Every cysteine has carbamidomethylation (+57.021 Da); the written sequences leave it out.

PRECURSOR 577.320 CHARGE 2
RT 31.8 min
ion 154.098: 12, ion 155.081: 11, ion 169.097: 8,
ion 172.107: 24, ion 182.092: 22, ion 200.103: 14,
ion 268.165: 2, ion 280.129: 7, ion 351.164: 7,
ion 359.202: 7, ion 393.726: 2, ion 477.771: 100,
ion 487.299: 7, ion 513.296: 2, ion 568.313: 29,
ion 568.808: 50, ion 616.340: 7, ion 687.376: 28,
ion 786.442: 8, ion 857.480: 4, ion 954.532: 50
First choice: QAPAVAEKSPR (confidence 99%)
PTMs: none
Calculated monoisotopic mass: 1152.6251 Da
Bond coverage: 8 of 10
From protein: Transcriptional regulator MvaT, P16 subunit (PP_3693, Q88GM8)
Protein's organism: Pseudomonas putida
Order not fixed by the main ion series: S9-R11
Identified fragments:
169.097  internal AP
172.107  a2
182.092  b2-H2O
200.103  b2
268.165  internal PAV
280.129  b3-NH3
351.164  b4-NH3
359.202  y3
393.726  y7²⁺
477.771  y9²⁺
487.299  y4
513.296  y10²⁺
568.313  precursor-H2O²⁺
568.808  precursor-NH3²⁺
616.340  y5
687.376  y6
786.442  y7
857.480  y8
954.532  y9

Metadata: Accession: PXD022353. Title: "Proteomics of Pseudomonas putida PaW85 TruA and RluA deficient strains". Species sampled: Pseudomonas putida KT2440. Sample details: strain: PaW85 (KT2440 isogenic); material: whole cells; genotype: rluA deletion; medium: M9 glucose + casamino acids; time: mid-log phase. enzyme=trypsin. Instrument: LTQ Orbitrap XL.